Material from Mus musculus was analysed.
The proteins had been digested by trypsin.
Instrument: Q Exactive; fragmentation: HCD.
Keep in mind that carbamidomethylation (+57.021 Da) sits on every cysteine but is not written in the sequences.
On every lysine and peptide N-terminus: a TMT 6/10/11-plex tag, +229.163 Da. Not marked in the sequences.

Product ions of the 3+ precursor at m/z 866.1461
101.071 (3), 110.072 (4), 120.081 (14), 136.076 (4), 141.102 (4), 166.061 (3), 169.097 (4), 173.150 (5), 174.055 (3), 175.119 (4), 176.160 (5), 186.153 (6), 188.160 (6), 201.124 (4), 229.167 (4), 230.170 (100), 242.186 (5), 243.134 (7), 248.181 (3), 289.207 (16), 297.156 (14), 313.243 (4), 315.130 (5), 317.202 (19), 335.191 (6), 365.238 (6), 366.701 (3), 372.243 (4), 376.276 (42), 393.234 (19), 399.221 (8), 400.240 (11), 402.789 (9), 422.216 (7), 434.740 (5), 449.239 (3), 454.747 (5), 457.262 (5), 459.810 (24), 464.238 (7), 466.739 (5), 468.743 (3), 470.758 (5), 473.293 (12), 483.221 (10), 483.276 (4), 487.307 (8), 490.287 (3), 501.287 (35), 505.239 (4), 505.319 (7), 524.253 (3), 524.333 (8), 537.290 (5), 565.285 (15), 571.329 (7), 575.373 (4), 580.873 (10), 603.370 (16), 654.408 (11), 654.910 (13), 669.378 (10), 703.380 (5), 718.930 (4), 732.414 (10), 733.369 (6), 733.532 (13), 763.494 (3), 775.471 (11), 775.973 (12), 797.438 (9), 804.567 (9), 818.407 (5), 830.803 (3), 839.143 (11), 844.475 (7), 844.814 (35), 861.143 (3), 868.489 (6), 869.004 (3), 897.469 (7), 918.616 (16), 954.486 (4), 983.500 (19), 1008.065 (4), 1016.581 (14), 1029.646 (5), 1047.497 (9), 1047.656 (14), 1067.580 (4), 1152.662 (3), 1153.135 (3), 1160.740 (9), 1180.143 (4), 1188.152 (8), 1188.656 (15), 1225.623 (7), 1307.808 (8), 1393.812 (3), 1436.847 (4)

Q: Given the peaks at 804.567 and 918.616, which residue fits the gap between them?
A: They sit 114.049 apart, and that matches asparagine (N) (residue mass 114.043).

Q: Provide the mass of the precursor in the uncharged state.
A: 2595.416 Da, calculated as (m/z − 1.00728) × 3.

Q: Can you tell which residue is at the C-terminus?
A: K (lysine).

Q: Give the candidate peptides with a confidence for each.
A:
  SM(+15.99)TPAQADLEFLENAKK, firm, 99%

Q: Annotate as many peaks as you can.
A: imm. Q = 101.071 | imm. F = 120.081 | cleaved tag = 230.170 | a1 = 289.207 | int. PAQ = 297.156 | int. QAD = 315.130 | b1 = 317.202 | y1 = 376.276 | b2-CH4SO = 400.240 | y3++ = 402.789 | y4++ = 459.810 | b2 = 464.238 | int. PAQAD = 483.221 | b3-CH4SO = 501.287 | y5++ = 524.333 | a3 = 537.290 | b3 = 565.285 | y6++ = 580.873 | y7++ = 654.408 | y7++ iso1 = 654.910 | b5-CH4SO = 669.378 | y8++ = 718.930 | b5 = 733.369 | y2 = 733.532 | y9++ = 775.471 | y9++ iso1 = 775.973 | b6-CH4SO = 797.438 | y3 = 804.567 | precursor-CH4SO+++ = 844.814 | y4 = 918.616 | b8-CH4SO = 983.500 | y14-NH3++ = 1008.065 | y14++ = 1016.581 | y5-H2O = 1029.646 | b8 = 1047.497 | y5 = 1047.656 | y6 = 1160.740 | b10-CH4SO = 1225.623 | y7 = 1307.808 | y8 = 1436.847

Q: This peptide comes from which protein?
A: Protein 4.1 (Epb41, P48193), residues 377 to 393.

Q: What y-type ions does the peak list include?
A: y1, y2, y3, y4, y5, y6, y7, y8, y9 and y14.

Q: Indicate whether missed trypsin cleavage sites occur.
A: Count: 1. Location: after K16.

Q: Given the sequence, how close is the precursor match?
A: Taking 866.1468 as the calculated m/z, the error equals -0.8 ppm.